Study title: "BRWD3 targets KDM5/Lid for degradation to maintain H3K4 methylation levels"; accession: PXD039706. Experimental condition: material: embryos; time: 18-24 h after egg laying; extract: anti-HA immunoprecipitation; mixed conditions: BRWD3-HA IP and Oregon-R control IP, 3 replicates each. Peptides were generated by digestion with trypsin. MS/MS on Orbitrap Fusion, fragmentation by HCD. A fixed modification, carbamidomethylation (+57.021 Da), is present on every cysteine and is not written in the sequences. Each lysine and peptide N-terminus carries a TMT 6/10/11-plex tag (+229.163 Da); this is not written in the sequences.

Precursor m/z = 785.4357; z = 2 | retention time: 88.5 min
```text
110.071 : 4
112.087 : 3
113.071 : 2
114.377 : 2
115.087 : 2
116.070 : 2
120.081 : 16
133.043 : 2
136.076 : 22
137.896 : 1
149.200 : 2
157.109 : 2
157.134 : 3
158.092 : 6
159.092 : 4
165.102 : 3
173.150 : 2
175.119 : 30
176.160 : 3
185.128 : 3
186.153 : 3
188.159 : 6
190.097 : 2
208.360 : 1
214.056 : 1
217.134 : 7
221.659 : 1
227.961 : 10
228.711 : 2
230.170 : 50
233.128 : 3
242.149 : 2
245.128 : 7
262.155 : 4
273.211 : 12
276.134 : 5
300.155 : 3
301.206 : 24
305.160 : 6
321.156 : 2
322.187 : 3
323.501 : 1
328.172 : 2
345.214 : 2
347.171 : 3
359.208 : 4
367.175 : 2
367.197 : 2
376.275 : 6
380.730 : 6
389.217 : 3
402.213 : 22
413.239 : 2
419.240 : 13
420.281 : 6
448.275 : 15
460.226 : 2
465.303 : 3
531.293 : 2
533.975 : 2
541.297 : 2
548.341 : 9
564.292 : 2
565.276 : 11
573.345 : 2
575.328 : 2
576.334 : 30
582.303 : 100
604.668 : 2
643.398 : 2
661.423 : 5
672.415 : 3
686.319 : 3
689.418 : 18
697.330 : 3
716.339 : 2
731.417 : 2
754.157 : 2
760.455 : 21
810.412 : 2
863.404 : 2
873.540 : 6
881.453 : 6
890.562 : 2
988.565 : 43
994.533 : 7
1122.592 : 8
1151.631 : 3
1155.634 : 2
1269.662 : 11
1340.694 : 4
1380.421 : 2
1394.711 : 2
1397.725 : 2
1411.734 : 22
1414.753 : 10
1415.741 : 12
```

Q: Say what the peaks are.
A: 175.12 is y1 | 322.19 is y2 | 419.24 is y3 | 582.30 is y4 | 697.33 is y5 | 810.41 is y6 | 881.45 is y7 | 994.53 is y8 | 1122.59 is y9 | 1269.66 is y10 | 301.21 is b1 | 448.28 is b2 | 576.33 is b3 | 689.42 is b4 | 760.46 is b5 | 873.54 is b6 | 988.57 is b7 | 1151.63 is b8 | 157.11 is y1-H2O | 158.09 is y1-NH3 | 305.16 is y2-NH3 | 402.21 is y3-NH3 | 564.29 is y4-H2O | 565.28 is y4-NH3 | 273.21 is a1 | 420.28 is a2 | 548.34 is a3 | 661.42 is a4 | 157.13 is internal LA-CO | 185.13 is internal LA | 217.13 is internal PF-CO | 242.15 is internal QL | 245.13 is internal PF | 276.13 is internal FQ | 300.16 is internal ALD | 389.22 is internal FQL | 413.24 is internal LALD | 112.09 is immonium R-NH3 | 120.08 is immonium F | 136.08 is immonium Y | 230.17 is intact tag

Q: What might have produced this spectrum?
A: AFQLALDYPFR (99%)

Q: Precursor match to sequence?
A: The computed m/z is 785.4350; the error is therefore +0.9 ppm.